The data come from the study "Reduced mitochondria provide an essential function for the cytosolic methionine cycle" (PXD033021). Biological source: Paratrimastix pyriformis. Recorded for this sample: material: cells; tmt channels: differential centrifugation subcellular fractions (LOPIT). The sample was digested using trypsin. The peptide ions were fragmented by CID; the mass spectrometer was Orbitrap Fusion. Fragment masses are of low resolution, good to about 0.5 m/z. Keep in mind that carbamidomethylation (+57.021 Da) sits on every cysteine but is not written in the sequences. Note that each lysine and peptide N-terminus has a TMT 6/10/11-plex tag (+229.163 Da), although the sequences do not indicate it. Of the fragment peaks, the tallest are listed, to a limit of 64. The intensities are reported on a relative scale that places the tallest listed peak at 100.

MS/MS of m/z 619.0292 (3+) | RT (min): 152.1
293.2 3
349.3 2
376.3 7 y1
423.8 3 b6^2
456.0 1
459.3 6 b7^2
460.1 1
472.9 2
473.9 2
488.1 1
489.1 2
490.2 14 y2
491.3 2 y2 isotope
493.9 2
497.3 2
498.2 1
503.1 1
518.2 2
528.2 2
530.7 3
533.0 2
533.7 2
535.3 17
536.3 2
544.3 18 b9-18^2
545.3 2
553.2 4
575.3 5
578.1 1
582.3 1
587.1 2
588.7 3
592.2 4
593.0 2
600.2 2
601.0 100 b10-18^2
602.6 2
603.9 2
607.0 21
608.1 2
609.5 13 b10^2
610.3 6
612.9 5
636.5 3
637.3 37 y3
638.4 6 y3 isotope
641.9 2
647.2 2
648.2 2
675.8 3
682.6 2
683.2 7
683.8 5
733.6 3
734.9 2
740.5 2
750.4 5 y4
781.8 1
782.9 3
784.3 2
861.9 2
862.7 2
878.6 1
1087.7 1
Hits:
1. AN(+0.98)GIFLASTIFNK	high, 90%
Error: +0.0 ppm
Share of listed intensity explained: 57%
Backbone bonds with an ion: 6 of 12
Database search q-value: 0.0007
Organism: Paratrimastix pyriformis
Order not shown by the fragments: A1-L6, S8-T9